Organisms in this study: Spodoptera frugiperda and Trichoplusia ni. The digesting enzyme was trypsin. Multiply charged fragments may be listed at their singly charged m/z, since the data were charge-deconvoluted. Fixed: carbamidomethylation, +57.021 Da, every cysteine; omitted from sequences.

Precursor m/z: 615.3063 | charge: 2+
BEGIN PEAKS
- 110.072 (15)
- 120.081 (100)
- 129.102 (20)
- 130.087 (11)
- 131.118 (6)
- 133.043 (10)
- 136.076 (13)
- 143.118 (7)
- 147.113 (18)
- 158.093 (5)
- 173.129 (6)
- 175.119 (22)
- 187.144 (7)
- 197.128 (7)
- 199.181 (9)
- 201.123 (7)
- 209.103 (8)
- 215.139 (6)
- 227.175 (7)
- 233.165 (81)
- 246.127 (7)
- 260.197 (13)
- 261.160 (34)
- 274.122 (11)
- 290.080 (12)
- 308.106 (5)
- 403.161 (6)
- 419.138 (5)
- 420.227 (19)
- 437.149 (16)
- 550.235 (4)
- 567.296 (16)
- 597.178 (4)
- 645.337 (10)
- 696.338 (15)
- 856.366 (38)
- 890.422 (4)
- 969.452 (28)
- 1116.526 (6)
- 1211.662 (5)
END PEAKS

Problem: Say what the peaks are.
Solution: y1+ 147.113; y2+ 260.197; y3+ 420.227; y4+ 567.296; y5+ 696.338; y6+ 856.366; y7+ 969.452; y8+ 1116.526; b2+ 261.160; y1-H2O+ 129.102; y1-NH3+ 130.087; a2+ 233.165; LC-CO internal 246.127; LC internal 274.122; CE internal 290.080; FC internal 308.106; LCE internal 403.161; CEF-H2O internal 419.138; CEF internal 437.149; FLCE internal 550.235; CEFC internal 597.178; imm. F 120.081; imm. C(cam) 133.043

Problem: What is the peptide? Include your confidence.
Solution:
1) LFLCEFCLK [99%]